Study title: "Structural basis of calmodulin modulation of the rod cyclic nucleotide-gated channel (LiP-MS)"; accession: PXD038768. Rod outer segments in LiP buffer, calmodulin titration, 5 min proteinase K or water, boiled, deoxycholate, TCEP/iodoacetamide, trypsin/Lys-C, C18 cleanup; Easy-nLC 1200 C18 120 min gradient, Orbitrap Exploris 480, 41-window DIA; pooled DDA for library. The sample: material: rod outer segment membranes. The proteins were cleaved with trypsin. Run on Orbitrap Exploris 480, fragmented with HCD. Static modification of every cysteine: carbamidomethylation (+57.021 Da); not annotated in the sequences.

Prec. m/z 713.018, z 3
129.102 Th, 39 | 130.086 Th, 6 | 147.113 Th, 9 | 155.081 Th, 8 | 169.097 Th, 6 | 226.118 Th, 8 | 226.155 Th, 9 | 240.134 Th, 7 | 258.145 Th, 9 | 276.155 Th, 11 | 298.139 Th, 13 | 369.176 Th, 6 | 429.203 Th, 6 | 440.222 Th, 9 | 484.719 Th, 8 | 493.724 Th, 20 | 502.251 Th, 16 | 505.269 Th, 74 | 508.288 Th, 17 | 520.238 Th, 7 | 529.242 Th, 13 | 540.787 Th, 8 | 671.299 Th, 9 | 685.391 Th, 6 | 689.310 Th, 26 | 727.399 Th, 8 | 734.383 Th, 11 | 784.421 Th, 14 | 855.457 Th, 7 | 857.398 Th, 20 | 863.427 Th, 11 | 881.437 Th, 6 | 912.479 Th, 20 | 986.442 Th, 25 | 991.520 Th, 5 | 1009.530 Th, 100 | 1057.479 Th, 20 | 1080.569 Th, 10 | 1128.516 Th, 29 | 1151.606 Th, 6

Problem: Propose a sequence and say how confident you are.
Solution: KEGEGSTPAEAAPGAGPKPEEK, near certain, 99%

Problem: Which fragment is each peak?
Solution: 147.113 y1; 276.155 y2; 502.251 y4; 727.399 y6; 784.421 y7; 855.457 y8; 912.479 y9; 1009.530 y10; 505.269 y10^2; 1080.569 y11; 540.787 y11^2; 1151.606 y12; 258.145 b2; 689.310 b7; 857.398 b9; 429.203 b9^2; 986.442 b10; 493.724 b10^2; 1057.479 b11; 529.242 b11^2; 1128.516 b12; 129.102 y1-H2O; 130.086 y1-NH3; 991.520 y10-H2O; 240.134 b2-H2O; 298.139 b3-NH3; 671.299 b7-H2O; 484.719 b10-H2O^2; 520.238 b11-H2O^2; 155.081 int. PG; 169.097 int. PA; 226.118 int. APG; 226.155 int. PK; 369.176 int. PAEA; 508.288 int. PGAGPK

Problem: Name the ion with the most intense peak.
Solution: m/z 1009.530 represents y10, namely the last 10 residues (PGAGPKPEEK), charge 1+.

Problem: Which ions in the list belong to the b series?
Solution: b2, b7, b9, b10, b11 and b12.

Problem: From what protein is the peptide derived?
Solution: Neuromodulin (GAP43, P06836), residues 81 to 102.